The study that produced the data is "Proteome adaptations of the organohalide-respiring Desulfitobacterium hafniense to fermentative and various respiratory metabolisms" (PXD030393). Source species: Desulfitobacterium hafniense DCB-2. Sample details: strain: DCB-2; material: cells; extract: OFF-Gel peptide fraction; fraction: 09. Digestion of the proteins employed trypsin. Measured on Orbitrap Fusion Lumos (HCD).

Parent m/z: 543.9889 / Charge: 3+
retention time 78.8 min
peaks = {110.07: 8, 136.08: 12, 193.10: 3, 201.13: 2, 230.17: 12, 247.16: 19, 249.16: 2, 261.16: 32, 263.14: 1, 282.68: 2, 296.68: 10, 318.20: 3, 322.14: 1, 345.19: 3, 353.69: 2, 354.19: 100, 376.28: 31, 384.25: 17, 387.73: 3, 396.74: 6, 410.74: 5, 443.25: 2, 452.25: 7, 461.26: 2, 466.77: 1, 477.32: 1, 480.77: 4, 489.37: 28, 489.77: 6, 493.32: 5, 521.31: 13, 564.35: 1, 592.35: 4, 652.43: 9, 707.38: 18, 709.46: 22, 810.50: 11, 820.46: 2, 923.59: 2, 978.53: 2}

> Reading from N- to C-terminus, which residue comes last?
Lysine (K).

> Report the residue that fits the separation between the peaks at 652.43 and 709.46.
Taking the difference yields 57.03, in agreement with glycine (G), residue mass 57.02.

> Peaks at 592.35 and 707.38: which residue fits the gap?
Spacing 115.03 -> aspartate (D), residue mass 115.03.

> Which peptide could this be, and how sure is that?
[TMT6plex]-PGHADLTGYLK[TMT6plex], 0.99

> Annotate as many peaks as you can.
[(110.07, "immonium H"), (136.08, "immonium Y"), (230.17, "cleaved tag"), (261.16, "b3 2+"), (296.68, "b4 2+"), (322.14, "int TGY"), (345.19, "b5-H2O 2+"), (354.19, "b5 2+"), (376.28, "y1"), (384.25, "b2"), (410.74, "b6 2+"), (452.25, "b7-H2O 2+"), (461.26, "b7 2+"), (480.77, "b8-H2O 2+"), (489.37, "y2"), (489.77, "b8 2+"), (493.32, "a3"), (521.31, "b3"), (564.35, "a4"), (592.35, "b4"), (652.43, "y3"), (707.38, "b5"), (709.46, "y4"), (810.50, "y5"), (820.46, "b6"), (923.59, "y6"), (978.53, "b8")]